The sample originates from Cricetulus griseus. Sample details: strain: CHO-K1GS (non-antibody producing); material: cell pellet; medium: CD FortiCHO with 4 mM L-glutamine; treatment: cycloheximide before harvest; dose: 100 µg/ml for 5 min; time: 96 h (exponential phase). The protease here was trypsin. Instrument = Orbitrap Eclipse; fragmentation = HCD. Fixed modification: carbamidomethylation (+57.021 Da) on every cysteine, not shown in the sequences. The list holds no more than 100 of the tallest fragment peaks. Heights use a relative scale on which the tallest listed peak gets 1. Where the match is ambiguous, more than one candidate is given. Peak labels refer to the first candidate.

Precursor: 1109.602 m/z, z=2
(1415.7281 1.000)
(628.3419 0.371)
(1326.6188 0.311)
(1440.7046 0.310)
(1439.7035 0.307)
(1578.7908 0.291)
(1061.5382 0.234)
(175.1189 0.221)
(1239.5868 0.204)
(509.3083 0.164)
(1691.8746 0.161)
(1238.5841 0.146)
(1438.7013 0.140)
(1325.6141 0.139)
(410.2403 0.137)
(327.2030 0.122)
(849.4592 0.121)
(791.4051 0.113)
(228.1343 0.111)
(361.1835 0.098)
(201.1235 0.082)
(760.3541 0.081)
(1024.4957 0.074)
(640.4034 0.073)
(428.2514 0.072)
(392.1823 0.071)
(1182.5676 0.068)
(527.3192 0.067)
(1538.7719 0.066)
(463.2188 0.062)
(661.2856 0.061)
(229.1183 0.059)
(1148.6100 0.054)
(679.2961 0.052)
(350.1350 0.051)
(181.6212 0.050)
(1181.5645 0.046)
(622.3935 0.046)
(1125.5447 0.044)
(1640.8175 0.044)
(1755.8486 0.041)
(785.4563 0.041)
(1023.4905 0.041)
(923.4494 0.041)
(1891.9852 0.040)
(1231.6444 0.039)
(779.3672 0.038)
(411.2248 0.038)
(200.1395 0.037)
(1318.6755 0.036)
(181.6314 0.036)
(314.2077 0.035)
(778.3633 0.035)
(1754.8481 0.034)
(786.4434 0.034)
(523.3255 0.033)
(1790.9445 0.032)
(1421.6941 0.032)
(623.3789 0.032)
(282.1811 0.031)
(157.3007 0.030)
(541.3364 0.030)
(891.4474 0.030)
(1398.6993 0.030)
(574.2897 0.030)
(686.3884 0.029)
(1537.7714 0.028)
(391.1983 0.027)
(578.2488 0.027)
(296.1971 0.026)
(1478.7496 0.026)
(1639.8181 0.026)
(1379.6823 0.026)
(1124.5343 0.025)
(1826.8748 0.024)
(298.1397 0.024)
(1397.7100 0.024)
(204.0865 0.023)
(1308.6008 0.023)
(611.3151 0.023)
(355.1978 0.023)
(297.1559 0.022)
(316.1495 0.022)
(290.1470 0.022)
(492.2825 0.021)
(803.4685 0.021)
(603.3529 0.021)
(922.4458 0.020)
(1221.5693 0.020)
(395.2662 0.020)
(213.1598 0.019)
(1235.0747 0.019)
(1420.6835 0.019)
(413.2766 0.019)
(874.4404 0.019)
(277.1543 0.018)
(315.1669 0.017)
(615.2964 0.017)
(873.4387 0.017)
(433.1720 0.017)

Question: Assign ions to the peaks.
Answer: 175.12 [y1] | 849.46 [y7] | 1061.54 [y9] | 1231.64 [y11] | 1318.68 [y12] | 1415.73 [y13] | 1578.79 [y14] | 1691.87 [y15] | 1790.94 [y16] | 1891.99 [y17] | 228.13 [b2] | 327.20 [b3] | 428.25 [b4] | 527.32 [b5] | 640.40 [b6] | 803.47 [b7] | 1397.71 [y13-H2O] | 1398.70 [y13-NH3] | 410.24 [b4-H2O] | 411.22 [b4-NH3] | 509.31 [b5-H2O] | 622.39 [b6-H2O] | 623.38 [b6-NH3] | 785.46 [b7-H2O] | 786.44 [b7-NH3] | 200.14 [a2] | 201.12 [internal-VT] | 213.16 [internal-LV] | 277.15 [internal-LY] | 296.20 [internal-LVT-H2O] | 314.21 [internal-LVT] | 355.20 [internal-PSGI] | 413.28 [internal-LVTV]

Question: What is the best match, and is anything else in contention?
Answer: NLVTVLYPSGIPDAQLQAYR (99%)
Apparently also in the isolation window: DLYANTVLSGGTTMYPGIADR/2 at m/z 1108.04, with 229.12 [b2] | 290.15 [y2] | 361.18 [y3] | 392.18 [b3] | 463.22 [b4] | 628.34 [y6] | 791.41 [y7] | 922.45 [y8] | 1023.49 [y9] | 1124.53 [y10] | 1181.56 [y11] | 1238.58 [y12] | 1325.61 [y13] | 1438.70 [y14] | 1537.77 [y15]